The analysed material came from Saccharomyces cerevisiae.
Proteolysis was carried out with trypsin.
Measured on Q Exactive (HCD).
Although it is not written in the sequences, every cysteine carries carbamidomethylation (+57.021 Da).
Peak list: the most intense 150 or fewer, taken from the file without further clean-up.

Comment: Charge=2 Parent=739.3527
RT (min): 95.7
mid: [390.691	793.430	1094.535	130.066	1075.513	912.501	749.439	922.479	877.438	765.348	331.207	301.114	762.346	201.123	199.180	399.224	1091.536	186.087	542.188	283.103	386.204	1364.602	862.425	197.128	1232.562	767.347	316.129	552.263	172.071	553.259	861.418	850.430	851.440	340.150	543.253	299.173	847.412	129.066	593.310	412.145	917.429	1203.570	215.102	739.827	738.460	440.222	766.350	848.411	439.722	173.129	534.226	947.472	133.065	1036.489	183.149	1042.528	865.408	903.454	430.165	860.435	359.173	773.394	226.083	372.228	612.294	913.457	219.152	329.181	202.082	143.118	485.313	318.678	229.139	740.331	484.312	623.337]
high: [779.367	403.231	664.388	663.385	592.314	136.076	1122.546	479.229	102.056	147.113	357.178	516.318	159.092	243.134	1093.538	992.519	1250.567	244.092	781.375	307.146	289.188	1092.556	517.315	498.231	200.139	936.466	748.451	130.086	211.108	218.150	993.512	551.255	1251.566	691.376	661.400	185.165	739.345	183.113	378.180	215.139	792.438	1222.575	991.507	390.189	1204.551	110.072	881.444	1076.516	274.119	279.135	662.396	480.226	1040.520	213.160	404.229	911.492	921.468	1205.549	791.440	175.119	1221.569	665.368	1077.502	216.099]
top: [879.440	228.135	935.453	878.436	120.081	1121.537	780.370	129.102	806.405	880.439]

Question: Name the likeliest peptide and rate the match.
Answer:
- LNEWEDVLTACK (confidence 99%)

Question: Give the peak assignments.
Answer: 102.056 = immonium E, 129.102 = y1-H2O, 130.086 = y1-NH3, 147.113 = y1, 159.092 = immonium W, 200.139 = a2, 211.108 = b2-NH3, 228.135 = b2, 229.139 = b2 13C, 307.146 = y2, 329.181 = a3, 340.150 = b3-NH3, 357.178 = b3, 378.180 = y3, 479.229 = y4, 543.253 = b4, 592.314 = y5, 691.376 = y6, 806.405 = y7, 917.429 = y8-H2O, 935.453 = y8, 1121.537 = y9, 1122.546 = y9 13C, 1232.562 = y10-H2O, 1250.567 = y10, 1251.566 = y10 13C, 1364.602 = y11

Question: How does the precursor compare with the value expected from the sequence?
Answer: The error is -0.7 ppm relative to the theoretical m/z of 739.3532.